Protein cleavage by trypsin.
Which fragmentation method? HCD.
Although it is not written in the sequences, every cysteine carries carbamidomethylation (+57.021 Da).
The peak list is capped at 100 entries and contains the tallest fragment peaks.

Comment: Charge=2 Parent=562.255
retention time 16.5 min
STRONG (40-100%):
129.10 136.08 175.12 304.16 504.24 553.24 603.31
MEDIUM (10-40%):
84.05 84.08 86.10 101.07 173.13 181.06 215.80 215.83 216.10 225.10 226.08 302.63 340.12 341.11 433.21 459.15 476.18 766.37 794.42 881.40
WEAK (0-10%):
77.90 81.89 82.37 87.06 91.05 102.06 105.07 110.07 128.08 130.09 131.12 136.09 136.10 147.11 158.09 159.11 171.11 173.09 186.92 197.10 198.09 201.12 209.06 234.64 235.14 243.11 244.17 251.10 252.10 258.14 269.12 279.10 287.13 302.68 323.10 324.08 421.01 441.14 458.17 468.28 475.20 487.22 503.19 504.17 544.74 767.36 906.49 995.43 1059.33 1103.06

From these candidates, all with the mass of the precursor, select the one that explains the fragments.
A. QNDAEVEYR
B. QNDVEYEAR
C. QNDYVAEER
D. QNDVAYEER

Answer: C

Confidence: 0.99
Identified fragments: 84.05 [E-H2O immonium], 87.06 [N immonium], 101.07 [a1], 102.06 [E immonium], 136.08 [Y immonium], 158.09 [y1-NH3], 171.11 [int(VA)], 175.12 [y1], 225.10 [b2-H2O], 226.08 [b2-NH3], 243.11 [b2], 251.10 [int(DY-CO)], 279.10 [int(DY)], 287.13 [y2-NH3], 304.16 [y2], 340.12 [b3-H2O], 341.11 [b3-NH3], 433.21 [y3], 487.22 [y4-NH3], 503.19 [b4-H2O], 504.17 [b4-NH3], 504.24 [y4], 553.24 [p-H2O 2+], 603.31 [y5], 766.37 [y6], 881.40 [y7], 995.43 [y8]